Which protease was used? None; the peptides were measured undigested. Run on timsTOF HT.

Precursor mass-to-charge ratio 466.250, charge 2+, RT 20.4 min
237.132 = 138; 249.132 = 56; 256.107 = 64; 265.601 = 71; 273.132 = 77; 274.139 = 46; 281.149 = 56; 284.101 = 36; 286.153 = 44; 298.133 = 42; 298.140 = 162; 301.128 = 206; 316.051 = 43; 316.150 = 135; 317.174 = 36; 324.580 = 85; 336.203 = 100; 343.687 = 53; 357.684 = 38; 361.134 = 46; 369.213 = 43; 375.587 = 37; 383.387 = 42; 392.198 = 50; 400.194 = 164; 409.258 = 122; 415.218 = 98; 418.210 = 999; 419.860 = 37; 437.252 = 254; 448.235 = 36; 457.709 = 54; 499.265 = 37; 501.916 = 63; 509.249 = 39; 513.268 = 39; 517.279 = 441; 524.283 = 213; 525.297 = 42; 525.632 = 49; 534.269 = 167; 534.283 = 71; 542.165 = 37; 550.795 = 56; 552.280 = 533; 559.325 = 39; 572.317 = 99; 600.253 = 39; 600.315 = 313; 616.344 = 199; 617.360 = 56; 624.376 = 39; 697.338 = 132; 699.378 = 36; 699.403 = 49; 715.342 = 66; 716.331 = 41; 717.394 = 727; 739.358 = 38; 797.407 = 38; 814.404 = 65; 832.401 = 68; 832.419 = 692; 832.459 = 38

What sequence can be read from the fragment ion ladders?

Precursor at m/z 466.250 and 2+, hence neutral mass 930.485 Da.

y ions read from the C-terminal end; the starting point is water plus a proton (19.018):
y2 281.149: +262.131 = possibly V + Y (order not shown)
y3 418.210: +137.061 = H
y4 517.279: +99.069 = V
y5 616.344: +99.065 = V
y6 717.394: +101.050 = T
y7 832.419: +115.025 = D
Final y -> MH+: 99.07 = V

b ladder from the N-terminus, baseline proton = 1.007:
b 316.150: +315.143 = a stretch of undetermined residues
b 415.218: +99.068 = V
b 814.404: +399.186 = a stretch of undetermined residues
Step from the last b ion to MH+ less water: 99.08 = V

b 814.404 plus y 281.149 differs from the neutral mass plus two protons by 163.05 = Y

Assigned peptide VDTVVHYV, theoretical mass 930.481 Da.

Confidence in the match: high, 99%
What each peak is: internal VH (237.13), internal HY-CO (273.13), y2 (281.15), b3-H2O (298.14), internal HY (301.13), b3 (316.15), b6-H2O^2+ (317.17), internal VVH (336.20), y3-H2O (400.19), b4 (415.22), y3 (418.21), internal TVVH (437.25), y4-H2O (499.27), y4 (517.28), y5 (616.34), y6-H2O (699.38), y6 (717.39), b7 (814.40), y7 (832.42)